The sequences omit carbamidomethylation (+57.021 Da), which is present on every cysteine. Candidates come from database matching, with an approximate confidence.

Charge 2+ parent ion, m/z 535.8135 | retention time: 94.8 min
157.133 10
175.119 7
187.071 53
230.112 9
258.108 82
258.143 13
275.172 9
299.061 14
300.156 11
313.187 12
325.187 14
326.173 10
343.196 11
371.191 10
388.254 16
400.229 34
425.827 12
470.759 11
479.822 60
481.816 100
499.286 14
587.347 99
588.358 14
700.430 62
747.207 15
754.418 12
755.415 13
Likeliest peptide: ADALIAQLQK
Reliability: 0.99
Other candidates: none in contention
Chemical formula: C47H83N13O15
Monoisotopic mass: 1069.6132 Da
Precursor error: -0.7 ppm
Share of listed intensity explained: 55%
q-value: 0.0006
Observed mass: 1069.612 Da
Stretches of unproven order: A1-D2, A6-Q7, Q9-K10
Peaks accounted for: 187.07 [b2], 230.11 [a3], 258.11 [b3], 258.14 [y2-NH3], 275.17 [y2], 300.16 [int DAL], 313.19 [int IAQ], 343.20 [a4], 371.19 [b4], 388.25 [y3], 499.29 [y4-NH3], 587.35 [y5], 700.43 [y6]

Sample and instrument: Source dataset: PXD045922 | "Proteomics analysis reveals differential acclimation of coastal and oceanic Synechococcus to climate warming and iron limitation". Sample details: organism: Synechococcus sp; material: cells; medium: Aquil synthetic seawater. Digested with trypsin. Instrument of acquisition: Q Exactive.